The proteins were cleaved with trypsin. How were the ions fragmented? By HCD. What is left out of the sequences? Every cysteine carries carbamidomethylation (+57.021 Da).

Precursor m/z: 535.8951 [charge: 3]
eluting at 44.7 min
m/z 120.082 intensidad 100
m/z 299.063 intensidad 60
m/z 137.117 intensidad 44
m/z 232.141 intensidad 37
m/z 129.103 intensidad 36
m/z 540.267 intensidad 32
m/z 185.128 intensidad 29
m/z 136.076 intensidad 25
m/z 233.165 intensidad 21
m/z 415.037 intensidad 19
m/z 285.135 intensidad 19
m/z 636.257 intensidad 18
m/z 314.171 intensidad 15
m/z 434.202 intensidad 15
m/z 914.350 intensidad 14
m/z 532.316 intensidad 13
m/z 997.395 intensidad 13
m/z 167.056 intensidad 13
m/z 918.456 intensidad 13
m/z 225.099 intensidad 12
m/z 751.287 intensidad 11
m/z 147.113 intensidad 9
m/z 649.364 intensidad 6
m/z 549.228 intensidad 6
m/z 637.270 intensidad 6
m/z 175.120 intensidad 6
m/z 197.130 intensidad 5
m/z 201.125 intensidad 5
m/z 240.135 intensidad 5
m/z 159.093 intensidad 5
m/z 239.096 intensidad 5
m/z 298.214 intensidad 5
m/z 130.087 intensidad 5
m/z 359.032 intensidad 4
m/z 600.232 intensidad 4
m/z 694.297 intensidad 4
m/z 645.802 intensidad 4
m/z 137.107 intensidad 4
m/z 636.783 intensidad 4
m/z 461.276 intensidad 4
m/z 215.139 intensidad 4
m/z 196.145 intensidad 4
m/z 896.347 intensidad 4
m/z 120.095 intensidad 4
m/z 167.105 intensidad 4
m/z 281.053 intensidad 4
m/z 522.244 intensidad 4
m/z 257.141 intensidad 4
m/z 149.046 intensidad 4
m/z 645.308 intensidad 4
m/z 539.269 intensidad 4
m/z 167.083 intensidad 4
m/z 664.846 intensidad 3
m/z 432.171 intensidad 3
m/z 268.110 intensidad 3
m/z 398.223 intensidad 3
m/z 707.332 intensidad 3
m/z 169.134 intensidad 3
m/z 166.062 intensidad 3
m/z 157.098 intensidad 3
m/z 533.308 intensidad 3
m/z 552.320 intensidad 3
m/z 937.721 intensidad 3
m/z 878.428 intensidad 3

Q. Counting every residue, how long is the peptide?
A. 13 residues in total.

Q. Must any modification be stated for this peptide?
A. Yes. To be listed: oxidation on M5.

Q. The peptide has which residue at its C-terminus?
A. Arginine (R).

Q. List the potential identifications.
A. FLFHM[+15.9949]YDSDSDGR
Estimated confidence: very high

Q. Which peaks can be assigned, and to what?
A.
175.120 y1+ +R
232.141 y2+ +G
434.202 y4+ +SD
549.228 y5+ +D
636.257 y6+ +S
751.287 y7+ +D
914.350 y8+ +Y
896.347 y8-H2O+
233.165 a2+
432.171 internal-FHM[+15.9949]
120.082 imm(F)
136.076 imm(Y)